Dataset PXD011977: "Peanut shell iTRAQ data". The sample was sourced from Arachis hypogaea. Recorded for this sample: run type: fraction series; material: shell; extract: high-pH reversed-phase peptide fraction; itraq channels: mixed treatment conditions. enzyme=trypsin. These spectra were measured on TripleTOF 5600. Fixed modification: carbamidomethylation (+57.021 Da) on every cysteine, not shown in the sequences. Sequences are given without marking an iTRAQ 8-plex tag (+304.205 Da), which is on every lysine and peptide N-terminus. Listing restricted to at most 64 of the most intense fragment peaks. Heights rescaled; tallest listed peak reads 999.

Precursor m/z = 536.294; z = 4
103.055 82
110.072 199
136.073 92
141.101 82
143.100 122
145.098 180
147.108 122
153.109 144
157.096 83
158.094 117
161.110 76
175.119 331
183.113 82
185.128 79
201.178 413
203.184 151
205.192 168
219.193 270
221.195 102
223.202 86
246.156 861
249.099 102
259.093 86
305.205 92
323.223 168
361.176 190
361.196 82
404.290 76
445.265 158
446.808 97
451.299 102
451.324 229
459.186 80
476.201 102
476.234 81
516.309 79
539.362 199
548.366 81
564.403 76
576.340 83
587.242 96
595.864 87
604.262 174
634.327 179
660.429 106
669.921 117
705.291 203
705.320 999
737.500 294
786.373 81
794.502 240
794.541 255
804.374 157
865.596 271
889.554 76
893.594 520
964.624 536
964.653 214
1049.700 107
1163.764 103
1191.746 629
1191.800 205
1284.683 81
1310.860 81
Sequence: KGVAINFVTQDDAR (0.99)
Formula: C80[13C]14H156N26[15N]2O28
Bonds covered: 13 of 13
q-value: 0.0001
Precursor neutral mass: 2141.147 Da
Stretches of unproven order: none
Peak annotations: 157.10 [int GV] | 158.09 [y1-NH3] | 175.12 [y1] | 185.13 [int AI] | 246.16 [y2] | 361.18 [y3] | 459.19 [y4-NH3] | 476.20 [y4] | 476.23 [y8++] | 539.36 [b5++] | 587.24 [y5-NH3] | 604.26 [y5] | 669.92 [b7++] | 705.32 [y6] | 737.50 [b1] | 786.37 [y7-H2O] | 794.54 [b2] | 804.37 [y7] | 865.60 [a3] | 893.59 [b3] | 964.65 [b4] | 1163.76 [a6] | 1191.75 [b6]